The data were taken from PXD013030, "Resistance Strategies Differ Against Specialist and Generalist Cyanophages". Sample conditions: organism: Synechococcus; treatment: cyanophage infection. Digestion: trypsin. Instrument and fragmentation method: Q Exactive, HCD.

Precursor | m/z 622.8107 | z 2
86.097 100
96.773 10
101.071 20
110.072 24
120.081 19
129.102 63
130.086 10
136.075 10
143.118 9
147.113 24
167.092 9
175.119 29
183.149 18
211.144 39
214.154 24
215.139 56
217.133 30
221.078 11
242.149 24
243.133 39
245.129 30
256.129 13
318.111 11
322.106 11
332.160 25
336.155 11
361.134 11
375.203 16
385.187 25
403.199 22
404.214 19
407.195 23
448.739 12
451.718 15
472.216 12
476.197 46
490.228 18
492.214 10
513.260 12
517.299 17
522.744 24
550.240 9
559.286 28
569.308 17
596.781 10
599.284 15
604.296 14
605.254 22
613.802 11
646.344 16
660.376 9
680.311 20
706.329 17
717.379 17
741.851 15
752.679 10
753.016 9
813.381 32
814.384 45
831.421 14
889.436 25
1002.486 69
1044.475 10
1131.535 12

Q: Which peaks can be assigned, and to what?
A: imm. L/I = 86.097; y1-H2O = 129.102; y1-NH3 = 130.086; y1 = 147.113; a2 = 215.139; internal LGA = 242.149; b2 = 243.133; y4 = 404.214; y5 = 517.299; b6 = 599.284; p-H2O^2+ = 613.802; y6 = 646.344; y7 = 717.379; y8 = 831.421; y10 = 1002.486; y11 = 1131.535

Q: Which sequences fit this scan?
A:
1. LEGNNAELGAEK, confident

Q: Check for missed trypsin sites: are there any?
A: The peptide contains none.

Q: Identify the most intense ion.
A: m/z 86.097 is imm. L/I: the immonium ion of leucine or isoleucine.

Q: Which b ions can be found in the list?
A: b2 and b6.